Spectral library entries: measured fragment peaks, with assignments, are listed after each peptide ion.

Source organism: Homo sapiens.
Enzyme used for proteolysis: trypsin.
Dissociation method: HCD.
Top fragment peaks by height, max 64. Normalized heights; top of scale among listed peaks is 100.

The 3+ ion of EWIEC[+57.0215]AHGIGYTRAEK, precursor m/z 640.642
(102.06 37.74) a1 | (110.07 36.65) imm H | (120.08 30.00) |
(129.10 67.87) y1-18 | (130.07 19.26) | (130.09 39.23) y1-17 |
(133.04 22.56) imm C(cam) | (136.08 53.52) imm Y | (143.12 18.99) |
(147.11 59.42) y1 | (157.06 23.54) | (157.13 24.48) |
(159.09 14.61) imm W | (169.10 19.40) | (169.13 13.01) |
(185.13 22.06) | (201.12 15.49) | (204.13 27.76) |
(215.14 19.86) internal-IE-28 | (216.10 14.18) | (237.12 16.17) |
(243.13 14.79) internal-IE | (244.09 15.49) | (258.14 14.55) y2-18 |
(262.14 14.60) | (270.12 24.50) | (276.07 37.11) |
(276.16 9.48) y2 | (280.11 14.20) | (288.13 27.20) a2 |
(298.12 25.39) b2-18 | (317.06 21.15) | (394.71 14.55) |
(405.11 25.05) | (411.20 17.19) b3-18 | (452.70 8.47) |
(535.94 9.74) | (566.30 28.86) y10^2 | (566.80 21.50) |
(603.71 19.86) | (603.91 17.86) | (604.10 13.57) |
(604.32 21.34) | (632.28 23.12) | (634.63 14.93) |
(634.97 17.21) precursor-17^3 | (681.83 48.51) y12^2 | (682.83 14.89) |
(691.36 32.76) | (705.33 15.12) | (730.36 19.70) |
(737.35 30.42) y13-18^2 | (737.84 23.65) y13-17^2 | (746.35 100.00) y13^2 |
(754.63 24.27) | (802.90 70.51) y14^2 | (824.43 30.27) y7 |
(835.85 16.10) | (842.36 8.31) | (867.84 15.19) |
(877.44 26.56) | (937.49 14.12) | (994.53 31.01) y9 |
(1006.48 10.40)
Confidence in the match: high

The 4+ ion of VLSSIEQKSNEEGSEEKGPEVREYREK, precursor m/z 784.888
(102.05 6.13) imm E | (129.10 27.30) y1-18 | (130.05 4.62) |
(137.12 25.09) | (147.08 4.99) | (185.16 100.00) a2 |
(213.16 44.08) b2 | (270.14 5.36) | (300.19 4.90) b3 |
(369.21 5.91) b4-18 | (417.19 4.31) internal-SSIE | (426.22 4.58) |
(432.15 13.29) | (449.18 5.34) | (490.27 20.16) y7^2 |
(567.22 16.77) | (584.24 3.81) | (595.21 16.35) |
(598.30 3.93) y15^3 | (612.23 5.91) | (623.31 4.39) y10-17^2 |
(631.82 4.94) y10^2 | (652.23 13.97) | (669.25 4.19) |
(695.87 12.25) y11^2 | (696.36 4.81) | (722.76 3.91) |
(731.84 10.59) | (732.10 21.96) | (732.35 14.11) |
(751.35 6.57) y19^3 | (760.13 4.85) | (760.37 21.50) |
(760.89 5.46) | (776.39 5.54) | (780.64 7.12) precursor-17^4 |
(794.05 5.11) y20^3 | (794.37 12.35) y20^3 M+1 | (831.05 11.81) |
(837.07 13.33) | (868.41 14.46) | (873.74 11.57) |
(879.74 11.87) y22^3 | (896.93 18.59) y15^2 | (917.44 4.55) y23^3 |
(918.11 14.27) | (932.76 12.79) | (940.76 4.07) |
(946.44 13.35) y24^3 | (959.03 19.86) | (961.46 18.09) y16^2 |
(961.95 5.77) | (963.79 4.38) | (969.45 4.86) |
(969.78 22.81) | (970.45 13.69) | (975.47 73.91) y25^3 |
(1013.16 12.41) y26^3 | (1016.08 12.42) | (1083.00 6.93) y18^2 |
(1126.51 22.22) y19^2 | (1127.03 25.22) | (1191.06 13.23) |
(3076.24 4.19)
Confidence in the match: high

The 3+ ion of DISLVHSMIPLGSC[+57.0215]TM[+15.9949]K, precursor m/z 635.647
(110.07 27.22) imm H | (120.08 16.83) | (129.10 18.18) y1-18 |
(136.08 8.20) | (147.11 9.22) y1 | (156.10 8.08) |
(175.12 6.27) | (183.15 47.63) internal-IP-28 | (201.12 100.00) a2 |
(211.14 18.84) internal-IP | (221.52 12.57) | (225.10 9.16) internal-HS |
(229.12 19.10) b2 | (230.15 5.42) y2-64 | (294.15 5.51) y2 |
(298.14 5.55) b3-18 | (331.20 6.48) y3-64 | (356.14 5.93) internal-HSM |
(392.29 16.22) | (394.30 26.95) | (404.22 6.96) |
(410.31 8.79) | (411.22 7.12) b4-18 | (411.31 9.20) |
(412.31 26.17) | (423.21 12.39) y8-64^2 | (429.23 5.56) b4 |
(430.32 10.23) | (437.25 7.46) internal-SLVH | (448.33 12.09) |
(455.21 27.69) y8^2 | (464.34 6.03) | (465.34 9.29) |
(466.35 22.85) | (468.30 7.76) | (469.22 10.19) internal-HSMI |
(491.23 6.68) y4-64 | (524.28 8.71) | (528.30 5.64) b5 |
(561.35 7.83) | (563.36 33.62) | (578.26 8.76) y5-64 |
(579.37 9.04) | (581.37 60.30) | (599.38 30.05) |
(617.28 4.55) | (617.39 26.07) | (627.33 8.62) |
(637.31 7.11) | (642.26 7.06) y5 | (655.32 8.88) |
(665.37 11.65) | (666.36 5.69) | (699.28 46.58) y6 |
(734.38 15.25) b7-18 | (748.36 22.89) y7-64 | (752.39 27.69) b7 |
(768.41 10.31) | (812.36 21.41) y7 | (845.42 46.29) y8-64 |
(865.42 32.15) b8-18 | (883.43 29.64) b8 | (909.42 37.79) y8 |
(996.52 24.71) b9
Confidence in the match: high